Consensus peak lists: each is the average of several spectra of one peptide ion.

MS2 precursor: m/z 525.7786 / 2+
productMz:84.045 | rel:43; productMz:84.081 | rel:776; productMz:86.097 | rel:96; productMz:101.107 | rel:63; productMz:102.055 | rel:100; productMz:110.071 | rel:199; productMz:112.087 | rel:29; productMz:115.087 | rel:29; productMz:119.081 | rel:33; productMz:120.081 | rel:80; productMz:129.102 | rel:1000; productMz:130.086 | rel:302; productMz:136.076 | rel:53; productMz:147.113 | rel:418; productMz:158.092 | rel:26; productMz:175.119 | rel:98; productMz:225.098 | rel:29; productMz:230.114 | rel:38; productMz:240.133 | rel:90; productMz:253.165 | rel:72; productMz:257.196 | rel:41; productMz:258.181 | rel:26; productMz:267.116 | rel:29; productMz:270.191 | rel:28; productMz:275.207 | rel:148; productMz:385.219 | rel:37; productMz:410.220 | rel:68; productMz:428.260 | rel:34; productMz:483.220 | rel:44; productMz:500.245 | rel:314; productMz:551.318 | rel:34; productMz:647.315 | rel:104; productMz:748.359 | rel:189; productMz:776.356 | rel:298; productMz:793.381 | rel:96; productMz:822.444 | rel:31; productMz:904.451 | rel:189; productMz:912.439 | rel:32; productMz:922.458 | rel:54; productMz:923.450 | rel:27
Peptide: EKM[+15.9949]ELEKK, probability 0.95
Modified residues: oxidation on M3
Elemental formula: C44H79N11O16S
Monoisotopic mass: 1049.5427 Da
Cleavages seen: 3 of 7
Protein's organism: Mus musculus
Residues whose order the peaks leave open: E1-L5
Identified fragments: 147.113 = y1+ | 275.207 = y2+ | 647.315 = b5+ | 776.356 = b6+ | 904.451 = b7+ | 129.102 = y1-H2O+ | 130.086 = y1-NH3+ | 257.196 = y2-H2O+ | 258.181 = y2-NH3+ | 240.133 = b2-H2O+ | 102.055 = a1+ | 748.359 = a6+ | 84.045 = imm(E-H2O) | 84.081 = imm(K-NH3) | 86.097 = imm(L/I) | 101.107 = imm(K)

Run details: Species of origin: Mus musculus. These are HCD spectra.